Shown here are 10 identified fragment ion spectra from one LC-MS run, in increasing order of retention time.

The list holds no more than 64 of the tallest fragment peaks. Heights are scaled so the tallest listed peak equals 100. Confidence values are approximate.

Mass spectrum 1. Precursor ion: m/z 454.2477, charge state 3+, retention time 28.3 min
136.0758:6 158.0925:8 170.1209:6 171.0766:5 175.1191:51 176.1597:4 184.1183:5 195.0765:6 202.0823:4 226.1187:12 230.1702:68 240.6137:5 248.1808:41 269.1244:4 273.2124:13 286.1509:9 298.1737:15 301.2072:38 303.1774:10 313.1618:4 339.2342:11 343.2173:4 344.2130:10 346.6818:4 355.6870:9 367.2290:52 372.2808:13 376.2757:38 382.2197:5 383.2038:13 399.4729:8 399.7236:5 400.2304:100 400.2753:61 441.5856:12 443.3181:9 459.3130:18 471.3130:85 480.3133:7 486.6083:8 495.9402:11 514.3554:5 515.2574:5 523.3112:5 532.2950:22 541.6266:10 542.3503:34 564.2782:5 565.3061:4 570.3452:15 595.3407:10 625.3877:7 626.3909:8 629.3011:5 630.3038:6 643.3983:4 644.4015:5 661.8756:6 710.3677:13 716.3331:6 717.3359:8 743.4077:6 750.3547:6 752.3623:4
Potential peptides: {"(+229.16)-HIDDQM(+15.99)K(+229.16)": "99%"}
Modified residues: a TMT 6/10/11-plex tag on the N-terminus, oxidation on M6 and a TMT 6/10/11-plex tag on K7; Formula: C52[13C]8H99N13[15N]2O18S; Intensity explained: 26%; Bond coverage: 6 of 6
Marked peaks:
136.0758 6 unassigned
158.0925 8 unassigned
170.1209 6 unassigned
171.0766 5 unassigned
175.1191 51 unassigned
176.1597 4 unassigned
184.1183 5 b(1)²⁺
195.0765 6 unassigned
202.0823 4 unassigned
226.1187 12 unassigned
230.1702 68 cleaved tag
240.6137 5 unassigned
248.1808 41 unassigned
269.1244 4 unassigned
273.2124 13 unassigned
286.1509 9 unassigned
298.1737 15 b(3)²⁺
301.2072 38 unassigned
303.1774 10 unassigned
313.1618 4 unassigned
339.2342 11 a(1)
343.2173 4 unassigned
344.2130 10 unassigned
346.6818 4 b(4)-H2O²⁺
355.6870 9 b(4)²⁺
367.2290 52 b(1)
372.2808 13 unassigned
376.2757 38 y(1)
382.2197 5 unassigned
383.2038 13 unassigned
399.4729 8 unassigned
399.7236 5 unassigned
400.2304 100 unassigned
400.2753 61 unassigned
441.5856 12 unassigned
443.3181 9 unassigned
459.3130 18 y(2)-CH4SO
471.3130 85 unassigned
480.3133 7 b(2)
486.6083 8 unassigned
495.9402 11 unassigned
514.3554 5 unassigned
515.2574 5 unassigned
523.3112 5 y(2)
532.2950 22 unassigned
541.6266 10 unassigned
542.3503 34 unassigned
564.2782 5 unassigned
565.3061 4 unassigned
570.3452 15 unassigned
595.3407 10 b(3)
625.3877 7 unassigned
626.3909 8 unassigned
629.3011 5 unassigned
630.3038 6 unassigned
643.3983 4 unassigned
644.4015 5 unassigned
661.8756 6 unassigned
710.3677 13 b(4)
716.3331 6 unassigned
717.3359 8 unassigned
743.4077 6 unassigned
750.3547 6 unassigned
752.3623 4 unassigned

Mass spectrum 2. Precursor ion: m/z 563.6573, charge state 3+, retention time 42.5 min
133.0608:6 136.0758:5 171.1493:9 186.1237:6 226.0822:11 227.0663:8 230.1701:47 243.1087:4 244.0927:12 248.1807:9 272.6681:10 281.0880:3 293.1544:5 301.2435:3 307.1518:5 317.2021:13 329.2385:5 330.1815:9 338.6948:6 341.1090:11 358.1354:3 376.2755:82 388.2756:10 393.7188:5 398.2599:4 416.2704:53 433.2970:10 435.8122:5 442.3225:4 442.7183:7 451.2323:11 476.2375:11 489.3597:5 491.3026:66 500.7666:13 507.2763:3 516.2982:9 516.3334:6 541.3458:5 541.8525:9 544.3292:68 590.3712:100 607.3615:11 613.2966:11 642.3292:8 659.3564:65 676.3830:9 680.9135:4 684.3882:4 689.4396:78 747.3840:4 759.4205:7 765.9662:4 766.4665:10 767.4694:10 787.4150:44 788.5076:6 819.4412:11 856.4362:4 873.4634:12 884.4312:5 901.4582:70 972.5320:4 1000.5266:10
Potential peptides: {"(+229.16)-SVQDQNVVVDK(+229.16)": "99%"}
Modified residues: a TMT 6/10/11-plex tag on the N-terminus and a TMT 6/10/11-plex tag on K11; Formula: C67[13C]8H127N17[15N]2O24; Intensity explained: 73%; Bond coverage: 10 of 10
Marked peaks:
133.0608 6 unassigned
136.0758 5 unassigned
171.1493 9 unassigned
186.1237 6 unassigned
226.0822 11 unassigned
227.0663 8 unassigned
230.1701 47 cleaved tag
243.1087 4 QN internal
244.0927 12 QD internal
248.1807 9 unassigned
272.6681 10 unassigned
281.0880 3 unassigned
293.1544 5 unassigned
301.2435 3 unassigned
307.1518 5 unassigned
317.2021 13 b(1)
329.2385 5 unassigned
330.1815 9 unassigned
338.6948 6 unassigned
341.1090 11 unassigned
358.1354 3 DQN internal
376.2755 82 y(1)
388.2756 10 a(2)
393.7188 5 unassigned
398.2599 4 b(2)-H2O
416.2704 53 b(2)
433.2970 10 unassigned
435.8122 5 unassigned
442.3225 4 unassigned
442.7183 7 unassigned
451.2323 11 unassigned
476.2375 11 unassigned
489.3597 5 unassigned
491.3026 66 y(2)
500.7666 13 unassigned
507.2763 3 unassigned
516.2982 9 unassigned
516.3334 6 a(3)
541.3458 5 unassigned
541.8525 9 unassigned
544.3292 68 b(3)
590.3712 100 y(3)
607.3615 11 unassigned
613.2966 11 unassigned
642.3292 8 b(4)-NH3
659.3564 65 b(4)
676.3830 9 unassigned
680.9135 4 unassigned
684.3882 4 unassigned
689.4396 78 y(4)
747.3840 4 unassigned
759.4205 7 a(5)
765.9662 4 unassigned
766.4665 10 unassigned
767.4694 10 unassigned
787.4150 44 b(5)
788.5076 6 y(5)
819.4412 11 unassigned
856.4362 4 unassigned
873.4634 12 a(6)
884.4312 5 b(6)-NH3
901.4582 70 b(6)
972.5320 4 a(7)
1000.5266 10 b(7)

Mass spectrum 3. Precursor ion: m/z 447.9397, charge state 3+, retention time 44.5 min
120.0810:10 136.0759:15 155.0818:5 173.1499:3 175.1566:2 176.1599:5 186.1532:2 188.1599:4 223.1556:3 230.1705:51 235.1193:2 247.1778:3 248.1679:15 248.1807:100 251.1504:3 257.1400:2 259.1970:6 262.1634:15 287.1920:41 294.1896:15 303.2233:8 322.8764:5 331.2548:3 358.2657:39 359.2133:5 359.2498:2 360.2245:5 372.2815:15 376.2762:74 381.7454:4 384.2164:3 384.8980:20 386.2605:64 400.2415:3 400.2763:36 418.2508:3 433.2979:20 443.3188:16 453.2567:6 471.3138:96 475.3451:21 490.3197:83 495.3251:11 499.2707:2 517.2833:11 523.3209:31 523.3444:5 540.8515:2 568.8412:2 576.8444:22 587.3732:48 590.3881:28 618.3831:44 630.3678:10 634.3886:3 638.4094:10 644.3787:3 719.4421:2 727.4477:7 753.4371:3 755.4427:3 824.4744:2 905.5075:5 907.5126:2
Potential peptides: {"(+229.16)-GLAFHPGGK(+229.16)": "99%"}
Modified residues: a TMT 6/10/11-plex tag on the N-terminus and a TMT 6/10/11-plex tag on K9; Formula: C57[13C]8H102N14[15N]2O14; Intensity explained: 59%; Bond coverage: 8 of 8
Marked peaks:
120.0810 10 immonium F
136.0759 15 unassigned
155.0818 5 PG internal
173.1499 3 unassigned
175.1566 2 unassigned
176.1599 5 unassigned
186.1532 2 unassigned
188.1599 4 unassigned
223.1556 3 unassigned
230.1705 51 cleaved tag
235.1193 2 HP internal
247.1778 3 unassigned
248.1679 15 unassigned
248.1807 100 unassigned
251.1504 3 unassigned
257.1400 2 unassigned
259.1970 6 a(1)
262.1634 15 unassigned
287.1920 41 b(1)
294.1896 15 y(4)²⁺
303.2233 8 unassigned
322.8764 5 unassigned
331.2548 3 unassigned
358.2657 39 y(1)-H2O
359.2133 5 unassigned
359.2498 2 y(1)-NH3
360.2245 5 unassigned
372.2815 15 a(2)
376.2762 74 y(1)
381.7454 4 unassigned
384.2164 3 unassigned
384.8980 20 unassigned
386.2605 64 unassigned
400.2415 3 unassigned
400.2763 36 b(2)
418.2508 3 unassigned
433.2979 20 y(2)
443.3188 16 a(3)
453.2567 6 unassigned
471.3138 96 b(3)
475.3451 21 unassigned
490.3197 83 y(3)
495.3251 11 unassigned
499.2707 2 unassigned
517.2833 11 unassigned
523.3209 31 unassigned
523.3444 5 unassigned
540.8515 2 unassigned
568.8412 2 unassigned
576.8444 22 unassigned
587.3732 48 y(4)
590.3881 28 a(4)
618.3831 44 b(4)
630.3678 10 unassigned
634.3886 3 unassigned
638.4094 10 unassigned
644.3787 3 unassigned
719.4421 2 unassigned
727.4477 7 a(5)
753.4371 3 unassigned
755.4427 3 b(5)
824.4744 2 unassigned
905.5075 5 unassigned
907.5126 2 unassigned

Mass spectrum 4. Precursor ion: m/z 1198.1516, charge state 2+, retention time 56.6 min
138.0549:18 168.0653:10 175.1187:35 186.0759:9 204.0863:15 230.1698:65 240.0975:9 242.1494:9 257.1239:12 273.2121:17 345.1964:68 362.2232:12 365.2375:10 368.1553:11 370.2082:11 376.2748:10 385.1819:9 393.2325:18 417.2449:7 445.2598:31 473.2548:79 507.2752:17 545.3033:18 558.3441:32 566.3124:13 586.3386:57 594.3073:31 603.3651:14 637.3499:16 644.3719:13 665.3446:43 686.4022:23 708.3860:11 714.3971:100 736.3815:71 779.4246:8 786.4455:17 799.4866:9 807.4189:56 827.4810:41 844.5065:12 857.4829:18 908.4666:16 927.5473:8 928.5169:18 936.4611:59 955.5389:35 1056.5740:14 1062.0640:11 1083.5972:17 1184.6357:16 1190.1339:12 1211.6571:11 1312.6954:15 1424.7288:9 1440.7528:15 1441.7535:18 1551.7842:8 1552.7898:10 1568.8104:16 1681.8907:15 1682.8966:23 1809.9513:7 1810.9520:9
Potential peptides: {"(+229.16)-DQLQLQQQQQAAAAVQIER": "99%"}
Modified residues: a TMT 6/10/11-plex tag on the N-terminus; Formula: C98[13C]4H172N31[15N]O34; Intensity explained: 63%; Bond coverage: 16 of 18
Marked peaks:
138.0549 18 unassigned
168.0653 10 unassigned
175.1187 35 y(1)
186.0759 9 unassigned
204.0863 15 unassigned
230.1698 65 cleaved tag
240.0975 9 unassigned
242.1494 9 QL internal
257.1239 12 QQ internal
273.2121 17 unassigned
345.1964 68 b(1)
362.2232 12 unassigned
365.2375 10 unassigned
368.1553 11 unassigned
370.2082 11 QLQ internal
376.2748 10 unassigned
385.1819 9 QQQ internal
393.2325 18 unassigned
417.2449 7 y(3)
445.2598 31 a(2)
473.2548 79 b(2)
507.2752 17 unassigned
545.3033 18 y(4)
558.3441 32 a(3)
566.3124 13 unassigned
586.3386 57 b(3)
594.3073 31 unassigned
603.3651 14 unassigned
637.3499 16 unassigned
644.3719 13 y(5)
665.3446 43 unassigned
686.4022 23 a(4)
708.3860 11 unassigned
714.3971 100 b(4)
736.3815 71 unassigned
779.4246 8 unassigned
786.4455 17 y(7)
799.4866 9 a(5)
807.4189 56 unassigned
827.4810 41 b(5)
844.5065 12 unassigned
857.4829 18 y(8)
908.4666 16 unassigned
927.5473 8 a(6)
928.5169 18 y(9)
936.4611 59 unassigned
955.5389 35 b(6)
1056.5740 14 y(10)
1062.0640 11 unassigned
1083.5972 17 b(7)
1184.6357 16 y(11)
1190.1339 12 unassigned
1211.6571 11 b(8)
1312.6954 15 y(12)
1424.7288 9 unassigned
1440.7528 15 y(13)
1441.7535 18 y(13) isotope
1551.7842 8 y(14)-NH3
1552.7898 10 y(14)-NH3 isotope
1568.8104 16 y(14)
1681.8907 15 y(15)
1682.8966 23 y(15) isotope
1809.9513 7 y(16)
1810.9520 9 y(16) isotope

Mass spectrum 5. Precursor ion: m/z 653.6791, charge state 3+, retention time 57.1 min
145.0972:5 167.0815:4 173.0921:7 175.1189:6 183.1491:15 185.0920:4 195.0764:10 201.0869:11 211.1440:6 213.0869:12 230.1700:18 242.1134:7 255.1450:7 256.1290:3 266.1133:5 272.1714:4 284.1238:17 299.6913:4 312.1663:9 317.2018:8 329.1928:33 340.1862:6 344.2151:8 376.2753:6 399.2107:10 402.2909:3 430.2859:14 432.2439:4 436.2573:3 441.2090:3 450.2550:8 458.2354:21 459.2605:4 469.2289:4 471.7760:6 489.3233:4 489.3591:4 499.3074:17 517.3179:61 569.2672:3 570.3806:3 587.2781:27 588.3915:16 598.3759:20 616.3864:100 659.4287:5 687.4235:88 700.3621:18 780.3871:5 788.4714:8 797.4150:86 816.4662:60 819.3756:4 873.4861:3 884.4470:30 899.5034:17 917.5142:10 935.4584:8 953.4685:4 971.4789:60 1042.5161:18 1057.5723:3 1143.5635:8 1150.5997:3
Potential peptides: {"(+229.16)-SLSVAETASSPIEEGPR": "99%"}
Modified residues: a TMT 6/10/11-plex tag on the N-terminus; Formula: C80[13C]4H140N21[15N]O31; Intensity explained: 90%; Bond coverage: 16 of 16
Marked peaks:
145.0972 5 TA-CO internal
167.0815 4 SP-H2O internal
173.0921 7 TA internal
175.1189 6 y(1)
183.1491 15 PI-CO internal
185.0920 4 SP internal
195.0764 10 unassigned
201.0869 11 AE internal
211.1440 6 PI internal
213.0869 12 unassigned
230.1700 18 cleaved tag
242.1134 7 unassigned
255.1450 7 y(2)-NH3
256.1290 3 unassigned
266.1133 5 EGP-H2O internal
272.1714 4 y(2)
284.1238 17 EGP internal
299.6913 4 unassigned
312.1663 9 y(3)-NH3
317.2018 8 b(1)
329.1928 33 y(3)
340.1862 6 PIE internal
344.2151 8 unassigned
376.2753 6 unassigned
399.2107 10 y(7)²⁺
402.2909 3 a(2)
430.2859 14 b(2)
432.2439 4 unassigned
436.2573 3 unassigned
441.2090 3 y(4)-NH3
450.2550 8 unassigned
458.2354 21 y(4)
459.2605 4 unassigned
469.2289 4 PIEE internal
471.7760 6 unassigned
489.3233 4 a(3)
489.3591 4 unassigned
499.3074 17 b(3)-H2O
517.3179 61 b(3)
569.2672 3 y(5)-H2O
570.3806 3 unassigned
587.2781 27 y(5)
588.3915 16 a(4)
598.3759 20 b(4)-H2O
616.3864 100 b(4)
659.4287 5 a(5)
687.4235 88 b(5)
700.3621 18 y(6)
780.3871 5 y(7)-NH3
788.4714 8 a(6)
797.4150 86 y(7)
816.4662 60 b(6)
819.3756 4 unassigned
873.4861 3 unassigned
884.4470 30 y(8)
899.5034 17 b(7)-H2O
917.5142 10 b(7)
935.4584 8 unassigned
953.4685 4 y(9)-H2O
971.4789 60 y(9)
1042.5161 18 y(10)
1057.5723 3 b(9)-H2O
1143.5635 8 y(11)
1150.5997 3 unassigned

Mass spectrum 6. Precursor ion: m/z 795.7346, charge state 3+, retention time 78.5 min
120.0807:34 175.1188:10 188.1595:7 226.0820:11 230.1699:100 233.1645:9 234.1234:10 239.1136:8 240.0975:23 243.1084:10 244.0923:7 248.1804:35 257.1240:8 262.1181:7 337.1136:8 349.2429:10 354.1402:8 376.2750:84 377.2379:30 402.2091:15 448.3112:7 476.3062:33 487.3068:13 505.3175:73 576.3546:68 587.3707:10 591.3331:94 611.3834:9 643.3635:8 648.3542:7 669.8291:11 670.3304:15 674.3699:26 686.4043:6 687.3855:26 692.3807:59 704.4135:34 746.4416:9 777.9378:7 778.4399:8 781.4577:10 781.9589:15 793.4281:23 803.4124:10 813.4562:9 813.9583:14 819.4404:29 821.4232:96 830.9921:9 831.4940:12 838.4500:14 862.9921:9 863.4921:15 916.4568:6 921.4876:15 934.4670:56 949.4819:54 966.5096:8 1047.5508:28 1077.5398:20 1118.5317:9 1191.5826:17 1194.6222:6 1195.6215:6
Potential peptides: {"(+229.16)-FVDTEQQNFLDDQAEK(+229.16)": "99%"}
Modified residues: a TMT 6/10/11-plex tag on the N-terminus and a TMT 6/10/11-plex tag on K16; Formula: C99[13C]8H163N23[15N]2O36; Intensity explained: 77%; Bond coverage: 15 of 15
Marked peaks:
120.0807 34 immonium F
175.1188 10 unassigned
188.1595 7 unassigned
226.0820 11 unassigned
230.1699 100 cleaved tag
233.1645 9 unassigned
234.1234 10 NF-CO internal
239.1136 8 unassigned
240.0975 23 unassigned
243.1084 10 QN internal
244.0923 7 DQ internal
248.1804 35 unassigned
257.1240 8 QQ internal
262.1181 7 NF internal
337.1136 8 unassigned
349.2429 10 a(1)
354.1402 8 unassigned
376.2750 84 y(1)
377.2379 30 b(1)
402.2091 15 unassigned
448.3112 7 a(2)
476.3062 33 b(2)
487.3068 13 y(2)-H2O
505.3175 73 y(2)
576.3546 68 y(3)
587.3707 10 unassigned
591.3331 94 b(3)
611.3834 9 unassigned
643.3635 8 unassigned
648.3542 7 unassigned
669.8291 11 unassigned
670.3304 15 y(15)³⁺
674.3699 26 b(4)-H2O
686.4043 6 y(4)-H2O
687.3855 26 y(4)-NH3
692.3807 59 b(4)
704.4135 34 y(4)
746.4416 9 unassigned
777.9378 7 unassigned
778.4399 8 unassigned
781.4577 10 unassigned
781.9589 15 unassigned
793.4281 23 a(5)
803.4124 10 b(5)-H2O
813.4562 9 unassigned
813.9583 14 unassigned
819.4404 29 y(5)
821.4232 96 b(5)
830.9921 9 unassigned
831.4940 12 unassigned
838.4500 14 unassigned
862.9921 9 unassigned
863.4921 15 unassigned
916.4568 6 y(6)-H2O
921.4876 15 a(6)
934.4670 56 y(6)
949.4819 54 b(6)
966.5096 8 unassigned
1047.5508 28 y(7)
1077.5398 20 b(7)
1118.5317 9 unassigned
1191.5826 17 b(8)
1194.6222 6 y(8)
1195.6215 6 y(8) isotope

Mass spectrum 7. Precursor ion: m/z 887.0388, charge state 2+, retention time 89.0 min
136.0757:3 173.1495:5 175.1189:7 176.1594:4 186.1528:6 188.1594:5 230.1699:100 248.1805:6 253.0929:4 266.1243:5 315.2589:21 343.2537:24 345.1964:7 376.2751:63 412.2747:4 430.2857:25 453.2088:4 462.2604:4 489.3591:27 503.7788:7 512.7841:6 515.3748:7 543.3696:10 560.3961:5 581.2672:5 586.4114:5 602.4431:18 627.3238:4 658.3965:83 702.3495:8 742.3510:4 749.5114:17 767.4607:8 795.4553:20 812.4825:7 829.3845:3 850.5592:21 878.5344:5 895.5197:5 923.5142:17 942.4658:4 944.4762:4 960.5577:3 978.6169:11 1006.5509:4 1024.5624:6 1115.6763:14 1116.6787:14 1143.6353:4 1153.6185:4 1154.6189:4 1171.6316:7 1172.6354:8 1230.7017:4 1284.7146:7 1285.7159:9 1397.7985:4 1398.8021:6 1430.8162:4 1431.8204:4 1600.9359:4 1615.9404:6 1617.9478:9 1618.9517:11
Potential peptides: {"(+229.16)-ISLDHQTFLIK(+229.16)": "99%"}
Modified residues: a TMT 6/10/11-plex tag on the N-terminus and a TMT 6/10/11-plex tag on K11; Formula: C77[13C]8H139N17[15N]2O21; Intensity explained: 82%; Bond coverage: 10 of 10
Marked peaks:
136.0757 3 unassigned
173.1495 5 unassigned
175.1189 7 unassigned
176.1594 4 unassigned
186.1528 6 unassigned
188.1594 5 unassigned
230.1699 100 cleaved tag
248.1805 6 unassigned
253.0929 4 DH internal
266.1243 5 HQ internal
315.2589 21 a(1)
343.2537 24 b(1)
345.1964 7 unassigned
376.2751 63 y(1)
412.2747 4 b(2)-H2O
430.2857 25 b(2)
453.2088 4 SLDH internal
462.2604 4 b(6)²⁺
489.3591 27 y(2)
503.7788 7 b(7)-H2O²⁺
512.7841 6 b(7)²⁺
515.3748 7 a(3)
543.3696 10 b(3)
560.3961 5 unassigned
581.2672 5 unassigned
586.4114 5 unassigned
602.4431 18 y(3)
627.3238 4 unassigned
658.3965 83 b(4)
702.3495 8 unassigned
742.3510 4 unassigned
749.5114 17 y(4)
767.4607 8 a(5)
795.4553 20 b(5)
812.4825 7 unassigned
829.3845 3 unassigned
850.5592 21 y(5)
878.5344 5 unassigned
895.5197 5 a(6)
923.5142 17 b(6)
942.4658 4 unassigned
944.4762 4 unassigned
960.5577 3 unassigned
978.6169 11 y(6)
1006.5509 4 b(7)-H2O
1024.5624 6 b(7)
1115.6763 14 y(7)
1116.6787 14 y(7) isotope
1143.6353 4 a(8)
1153.6185 4 b(8)-H2O
1154.6189 4 b(8)-H2O isotope
1171.6316 7 b(8)
1172.6354 8 b(8) isotope
1230.7017 4 y(8)
1284.7146 7 b(9)
1285.7159 9 b(9) isotope
1397.7985 4 b(10)
1398.8021 6 b(10) isotope
1430.8162 4 y(10)
1431.8204 4 y(10) isotope
1600.9359 4 unassigned
1615.9404 6 unassigned
1617.9478 9 unassigned
1618.9517 11 unassigned

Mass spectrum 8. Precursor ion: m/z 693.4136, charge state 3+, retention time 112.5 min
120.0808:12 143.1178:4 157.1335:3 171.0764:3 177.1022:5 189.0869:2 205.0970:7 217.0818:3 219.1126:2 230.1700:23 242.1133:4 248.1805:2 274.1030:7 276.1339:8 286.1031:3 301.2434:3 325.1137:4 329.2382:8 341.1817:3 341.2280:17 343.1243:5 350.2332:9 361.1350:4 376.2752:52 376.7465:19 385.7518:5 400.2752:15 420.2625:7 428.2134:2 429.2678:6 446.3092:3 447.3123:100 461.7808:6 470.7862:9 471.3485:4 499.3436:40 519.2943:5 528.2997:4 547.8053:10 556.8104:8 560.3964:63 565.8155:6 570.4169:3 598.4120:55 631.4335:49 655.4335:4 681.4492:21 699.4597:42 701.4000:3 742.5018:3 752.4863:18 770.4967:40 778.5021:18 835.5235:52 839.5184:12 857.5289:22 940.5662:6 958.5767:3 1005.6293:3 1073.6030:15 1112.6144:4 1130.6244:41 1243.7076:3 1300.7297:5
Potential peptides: {"(+229.16)-VAVVTASTDGIGFAIAK(+229.16)": "99%"}
Modified residues: a TMT 6/10/11-plex tag on the N-terminus and a TMT 6/10/11-plex tag on K17; Formula: C89[13C]8H162N20[15N]2O27; Intensity explained: 84%; Bond coverage: 16 of 16
Marked peaks:
120.0808 12 immonium F
143.1178 4 unassigned
157.1335 3 unassigned
171.0764 3 ST-H2O internal
177.1022 5 GF-CO internal
189.0869 2 ST internal
205.0970 7 GF internal
217.0818 3 TD internal
219.1126 2 FA internal
230.1700 23 cleaved tag
242.1133 4 unassigned
248.1805 2 unassigned
274.1030 7 TDG internal
276.1339 8 GFA internal
286.1031 3 unassigned
301.2434 3 a(1)
325.1137 4 unassigned
329.2382 8 b(1)
341.1817 3 unassigned
341.2280 17 unassigned
343.1243 5 unassigned
350.2332 9 unassigned
361.1350 4 STDG internal
376.2752 52 y(1)
376.7465 19 unassigned
385.7518 5 unassigned
400.2752 15 b(2)
420.2625 7 unassigned
428.2134 2 unassigned
429.2678 6 unassigned
446.3092 3 unassigned
447.3123 100 y(2)
461.7808 6 unassigned
470.7862 9 unassigned
471.3485 4 a(3)
499.3436 40 b(3)
519.2943 5 unassigned
528.2997 4 unassigned
547.8053 10 unassigned
556.8104 8 unassigned
560.3964 63 y(3)
565.8155 6 unassigned
570.4169 3 a(4)
598.4120 55 b(4)
631.4335 49 y(4)
655.4335 4 unassigned
681.4492 21 b(5)-H2O
699.4597 42 b(5)
701.4000 3 unassigned
742.5018 3 a(6)
752.4863 18 b(6)-H2O
770.4967 40 b(6)
778.5021 18 y(5)
835.5235 52 y(6)
839.5184 12 b(7)-H2O
857.5289 22 b(7)
940.5662 6 b(8)-H2O
958.5767 3 b(8)
1005.6293 3 y(8)
1073.6030 15 b(9)
1112.6144 4 b(10)-H2O
1130.6244 41 b(10)
1243.7076 3 b(11)
1300.7297 5 b(12)

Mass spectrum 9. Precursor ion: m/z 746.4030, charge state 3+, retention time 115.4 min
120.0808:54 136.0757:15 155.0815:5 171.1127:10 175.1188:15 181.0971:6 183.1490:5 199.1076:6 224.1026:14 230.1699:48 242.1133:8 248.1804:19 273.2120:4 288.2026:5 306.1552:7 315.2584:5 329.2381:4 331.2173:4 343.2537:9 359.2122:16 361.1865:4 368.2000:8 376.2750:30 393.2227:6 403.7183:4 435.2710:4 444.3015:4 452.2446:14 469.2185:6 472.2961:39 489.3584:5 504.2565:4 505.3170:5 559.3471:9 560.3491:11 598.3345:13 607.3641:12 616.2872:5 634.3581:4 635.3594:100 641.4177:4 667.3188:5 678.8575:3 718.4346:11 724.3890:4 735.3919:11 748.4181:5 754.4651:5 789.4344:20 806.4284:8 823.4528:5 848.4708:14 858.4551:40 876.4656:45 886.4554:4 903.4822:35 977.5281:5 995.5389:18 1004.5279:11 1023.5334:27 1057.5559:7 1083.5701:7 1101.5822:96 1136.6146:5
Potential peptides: {"(+229.16)-ELYPGSFIPTPAHYFIR": "99%"}
Modified residues: a TMT 6/10/11-plex tag on the N-terminus; Formula: C106[13C]4H158N23[15N]O26; Intensity explained: 82%; Bond coverage: 15 of 16
Marked peaks:
120.0808 54 immonium F
136.0757 15 immonium Y
155.0815 5 PG internal
171.1127 10 PT-CO internal
175.1188 15 y(1)
181.0971 6 PT-H2O internal
183.1490 5 unassigned
199.1076 6 PT internal
224.1026 14 PGS-H2O internal
230.1699 48 cleaved tag
242.1133 8 PGS internal
248.1804 19 unassigned
273.2120 4 unassigned
288.2026 5 y(2)
306.1552 7 PAH internal
315.2584 5 unassigned
329.2381 4 unassigned
331.2173 4 a(1)
343.2537 9 unassigned
359.2122 16 b(1)
361.1865 4 unassigned
368.2000 8 y(5)²⁺
376.2750 30 unassigned
393.2227 6 unassigned
403.7183 4 y(6)²⁺
435.2710 4 y(3)
444.3015 4 a(2)
452.2446 14 y(7)²⁺
469.2185 6 PAHY internal
472.2961 39 b(2)
489.3584 5 unassigned
504.2565 4 PTPAH internal
505.3170 5 unassigned
559.3471 9 unassigned
560.3491 11 unassigned
598.3345 13 y(4)
607.3641 12 a(3)
616.2872 5 PAHYF internal
634.3581 4 unassigned
635.3594 100 b(3)
641.4177 4 unassigned
667.3188 5 PTPAHY internal
678.8575 3 unassigned
718.4346 11 unassigned
724.3890 4 unassigned
735.3919 11 y(5)
748.4181 5 unassigned
754.4651 5 unassigned
789.4344 20 b(5)
806.4284 8 y(6)
823.4528 5 unassigned
848.4708 14 a(6)
858.4551 40 b(6)-H2O
876.4656 45 b(6)
886.4554 4 y(7)-NH3
903.4822 35 y(7)
977.5281 5 unassigned
995.5389 18 a(7)
1004.5279 11 y(8)
1023.5334 27 b(7)
1057.5559 7 unassigned
1083.5701 7 y(9)-H2O
1101.5822 96 y(9)
1136.6146 5 b(8)

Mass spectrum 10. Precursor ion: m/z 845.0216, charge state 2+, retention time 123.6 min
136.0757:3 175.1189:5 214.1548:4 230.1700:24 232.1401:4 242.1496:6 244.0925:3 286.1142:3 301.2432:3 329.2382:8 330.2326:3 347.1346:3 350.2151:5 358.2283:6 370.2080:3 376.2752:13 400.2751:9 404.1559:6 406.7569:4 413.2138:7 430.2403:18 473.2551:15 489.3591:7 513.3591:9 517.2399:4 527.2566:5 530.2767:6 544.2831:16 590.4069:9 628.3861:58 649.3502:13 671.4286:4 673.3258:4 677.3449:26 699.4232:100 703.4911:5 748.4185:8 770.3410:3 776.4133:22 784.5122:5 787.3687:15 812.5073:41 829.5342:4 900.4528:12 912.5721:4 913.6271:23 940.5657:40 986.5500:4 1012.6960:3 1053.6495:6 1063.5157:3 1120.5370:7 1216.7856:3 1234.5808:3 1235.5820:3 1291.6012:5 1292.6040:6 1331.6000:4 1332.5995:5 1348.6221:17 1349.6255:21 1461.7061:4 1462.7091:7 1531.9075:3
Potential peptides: {"(+229.16)-QDGFVPLLTLK(+229.16)": "99%"}
Modified residues: a TMT 6/10/11-plex tag on the N-terminus and a TMT 6/10/11-plex tag on K11; Formula: C74[13C]8H135N15[15N]2O20; Intensity explained: 28%; Bond coverage: 9 of 10
Marked peaks:
136.0757 3 unassigned
175.1189 5 unassigned
214.1548 4 unassigned
230.1700 24 cleaved tag
232.1401 4 unassigned
242.1496 6 unassigned
244.0925 3 unassigned
286.1142 3 unassigned
301.2432 3 unassigned
329.2382 8 unassigned
330.2326 3 a(1)
347.1346 3 unassigned
350.2151 5 unassigned
358.2283 6 b(1)
370.2080 3 unassigned
376.2752 13 y(1)
400.2751 9 y(5)-NH3²⁺
404.1559 6 unassigned
406.7569 4 unassigned
413.2138 7 unassigned
430.2403 18 unassigned
473.2551 15 b(2)
489.3591 7 y(2)
513.3591 9 unassigned
517.2399 4 unassigned
527.2566 5 unassigned
530.2767 6 b(3)
544.2831 16 unassigned
590.4069 9 y(3)
628.3861 58 unassigned
649.3502 13 a(4)
671.4286 4 unassigned
673.3258 4 unassigned
677.3449 26 b(4)
699.4232 100 unassigned
703.4911 5 y(4)
748.4185 8 a(5)
770.3410 3 unassigned
776.4133 22 b(5)
784.5122 5 unassigned
787.3687 15 unassigned
812.5073 41 unassigned
829.5342 4 unassigned
900.4528 12 unassigned
912.5721 4 unassigned
913.6271 23 y(6)
940.5657 40 unassigned
986.5500 4 b(7)
1012.6960 3 y(7)
1053.6495 6 unassigned
1063.5157 3 unassigned
1120.5370 7 unassigned
1216.7856 3 y(9)
1234.5808 3 unassigned
1235.5820 3 unassigned
1291.6012 5 unassigned
1292.6040 6 unassigned
1331.6000 4 unassigned
1332.5995 5 unassigned
1348.6221 17 unassigned
1349.6255 21 unassigned
1461.7061 4 unassigned
1462.7091 7 unassigned
1531.9075 3 unassigned

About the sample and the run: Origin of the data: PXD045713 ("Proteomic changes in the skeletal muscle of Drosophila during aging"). Taxonomy: Drosophila melanogaster. Sample conditions: run type: fraction series; strain: w1118; material: thorax (skeletal muscle), male; mixed conditions: age 1 week and 8 weeks; fraction: 8. Peptides were produced with trypsin as the protease. Instrument used: Orbitrap Fusion. Fragmentation used: HCD.